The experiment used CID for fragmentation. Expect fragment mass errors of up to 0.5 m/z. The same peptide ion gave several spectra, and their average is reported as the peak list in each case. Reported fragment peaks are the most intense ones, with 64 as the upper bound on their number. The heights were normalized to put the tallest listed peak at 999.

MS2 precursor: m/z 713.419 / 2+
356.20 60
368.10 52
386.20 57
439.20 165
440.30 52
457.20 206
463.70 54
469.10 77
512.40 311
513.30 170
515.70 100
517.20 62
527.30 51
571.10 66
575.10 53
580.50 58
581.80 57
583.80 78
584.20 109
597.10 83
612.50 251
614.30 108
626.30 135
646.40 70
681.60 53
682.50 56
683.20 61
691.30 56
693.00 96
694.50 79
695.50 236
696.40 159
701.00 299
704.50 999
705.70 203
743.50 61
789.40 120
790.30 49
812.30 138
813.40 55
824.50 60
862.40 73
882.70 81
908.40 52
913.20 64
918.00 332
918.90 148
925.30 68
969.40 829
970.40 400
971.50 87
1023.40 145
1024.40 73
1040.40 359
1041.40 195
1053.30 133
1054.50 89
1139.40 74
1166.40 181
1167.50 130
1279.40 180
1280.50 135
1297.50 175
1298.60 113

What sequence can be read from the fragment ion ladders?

Precursor m/z 713.419 at 2+ works out to 1424.823 Da neutral mass.

y ions: C-terminus first, starting mass water plus a proton (19.018):
y 614.30: +595.28 = residues not identified by this step
y 969.40: +355.10 = residues not identified by this step
y 1040.40: +71.00 = A
y 1139.40: +99.00 = V
y 1297.50: +158.10 = maybe A + S, or G + T; order not shown
Subtract the last y ion from the whole peptide (MH+): 128.33 = K/Q

b series | from N-terminus | start H+ (1.007):
b 386.20: +385.19 = residues not identified by this step
b 457.20: +71.00 = A
b 683.20: +226.00 = maybe E + P, or L/I + L/I; order not shown
b 812.30: +129.10 = E
b 925.30: +113.00 = L/I
b 1053.30: +128.00 = K/Q
b 1166.40: +113.10 = L/I
b 1279.40: +113.00 = L/I
Subtract the last b ion from the whole peptide (MH+, less water): 128.42 = K/Q

From these steps alone: (K/Q)[158.10 Da]VA[226.00 Da]EL(K/Q)LL(K/Q). Read L as L or I.

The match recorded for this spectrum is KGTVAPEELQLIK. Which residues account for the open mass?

158.10 = GT (calculated 158.069)
226.00 = PE (calculated 226.095)
The peptide's calculated mass is 1424.824 Da.

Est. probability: 0.99
Assigned peaks: 356.20 y3-NH3; 368.10 b4-H2O; 386.20 b4; 439.20 b5-H2O; 440.30 b5-H2O M+1; 457.20 b5; 614.30 y5; 683.20 b7; 704.50 parent-H2O(2+); 812.30 b8; 813.40 b8 M+1; 908.40 b9-NH3; 925.30 b9; 969.40 y8; 970.40 y8 M+1; 1023.40 y9-NH3; 1024.40 y9-NH3 M+1; 1040.40 y9; 1041.40 y9 M+1; 1053.30 b10; 1054.50 b10 M+1; 1139.40 y10; 1166.40 b11; 1167.50 b11 M+1; 1279.40 b12; 1280.50 b12 M+1; 1297.50 y12; 1298.60 y12 M+1